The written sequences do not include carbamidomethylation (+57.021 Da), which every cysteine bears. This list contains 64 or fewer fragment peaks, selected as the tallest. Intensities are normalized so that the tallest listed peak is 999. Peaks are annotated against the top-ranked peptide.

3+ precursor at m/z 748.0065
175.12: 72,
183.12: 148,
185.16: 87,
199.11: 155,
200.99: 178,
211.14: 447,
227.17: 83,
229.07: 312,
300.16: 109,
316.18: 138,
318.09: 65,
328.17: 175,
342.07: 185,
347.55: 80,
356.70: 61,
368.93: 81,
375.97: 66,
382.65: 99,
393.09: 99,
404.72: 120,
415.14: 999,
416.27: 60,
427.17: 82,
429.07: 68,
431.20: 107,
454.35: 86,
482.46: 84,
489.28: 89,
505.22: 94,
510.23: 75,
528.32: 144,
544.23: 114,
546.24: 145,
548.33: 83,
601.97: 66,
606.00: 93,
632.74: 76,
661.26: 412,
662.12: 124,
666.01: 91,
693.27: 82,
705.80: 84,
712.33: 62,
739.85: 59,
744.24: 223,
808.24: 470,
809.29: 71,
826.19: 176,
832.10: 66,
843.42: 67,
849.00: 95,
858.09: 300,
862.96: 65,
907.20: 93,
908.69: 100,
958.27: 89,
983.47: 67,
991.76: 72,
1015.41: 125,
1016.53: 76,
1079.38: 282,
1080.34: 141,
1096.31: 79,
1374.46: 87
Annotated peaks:
y(1) +R: 175.12
y(4) +LNS: 489.28
y(6) +GD: 661.26
y(7) +M[+15.9949]: 808.24
y(7)++: 404.72
y(8)++ +V: 454.35
y(10) +GD: 1079.38
y(11)++ +M: 606.00
y(15)++: 858.09
y(16)++ +T: 908.69
y(17)++ +V: 958.27
b(2) +VE: 229.07
b(3) +V: 328.17
b(4) +V: 427.17
b(5) +T: 528.32
y(15)-H2O++: 849.00
b(2)-H2O: 211.14
b(5)-H2O: 510.23
b(11)-H2O++: 601.97
a(2): 200.99
a(3): 300.16
y(6) 13C: 662.12
y(10) 13C: 1080.34
What it could be:
- VEVVTPEDYMGDVM[+15.9949]GDLNSR (prob. 0.99)
Mods: oxidation on M14 | Calculated monoisotopic mass: 2240.9929 Da | Explained intensity: 46% | Stretches of unproven order: V1-E2, P6-Y9, G11-D12, G15-D16, L17-S19

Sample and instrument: The analysed material came from Filifactor alocis. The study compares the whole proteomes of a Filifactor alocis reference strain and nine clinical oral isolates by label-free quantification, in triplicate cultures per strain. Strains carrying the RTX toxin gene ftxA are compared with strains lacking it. Sample details: material: cells; medium: fastidious anaerobe agar; time: 3 days; extract: tryptic digest (PreOmics iST). The digestion used trypsin. Measured on Orbitrap Fusion (HCD). Fragment m/z values are accurate only to about 0.5.